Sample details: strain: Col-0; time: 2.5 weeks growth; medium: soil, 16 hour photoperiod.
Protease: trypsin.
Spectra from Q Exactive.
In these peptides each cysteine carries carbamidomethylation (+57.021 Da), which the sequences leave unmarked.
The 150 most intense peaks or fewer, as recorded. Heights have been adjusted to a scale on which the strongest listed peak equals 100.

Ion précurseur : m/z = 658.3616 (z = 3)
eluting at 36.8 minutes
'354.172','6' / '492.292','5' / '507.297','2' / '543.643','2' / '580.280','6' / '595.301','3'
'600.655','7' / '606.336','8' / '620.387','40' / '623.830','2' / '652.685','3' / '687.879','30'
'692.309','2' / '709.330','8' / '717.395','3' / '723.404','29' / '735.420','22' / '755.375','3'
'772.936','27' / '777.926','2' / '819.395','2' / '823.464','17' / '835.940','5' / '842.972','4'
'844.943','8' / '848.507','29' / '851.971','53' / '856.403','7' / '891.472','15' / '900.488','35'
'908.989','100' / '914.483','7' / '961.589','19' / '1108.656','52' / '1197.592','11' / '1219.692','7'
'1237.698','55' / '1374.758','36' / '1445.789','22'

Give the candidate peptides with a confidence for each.
GVNGTVAHEFIIDLRGFK
Confidence: firm, 99%

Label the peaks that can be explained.
- 507.297: y4
- 620.387: y5
- 735.420: y6
- 848.507: y7
- 961.589: y8
- 1108.656: y9
- 1237.698: y10
- 1374.758: y11
- 687.879: y11++
- 1445.789: y12
- 723.404: y12++
- 772.936: y13++
- 823.464: y14++
- 851.971: y15++
- 908.989: y16++
- 717.395: y6-H2O
- 1219.692: y10-H2O
- 842.972: y15-H2O++
- 900.488: y16-NH3++
- 652.685: parent-NH3+++

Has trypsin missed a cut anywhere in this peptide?
Yes: after R15 (1 in all).

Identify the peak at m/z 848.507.
Ion: y7. m/z: 848.507. Corresponds to the last 7 residues (IDLRGFK), charge 1+.

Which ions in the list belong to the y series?
y4, y5, y6, y7, y8, y9, y10, y11, y12, y13, y14, y15 and y16.

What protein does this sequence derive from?
Glycine dehydrogenase (decarboxylating) 1, mitochondrial (GLDP1, Q94B78), residues 877 to 894; it is shared, with other genes numbering 7.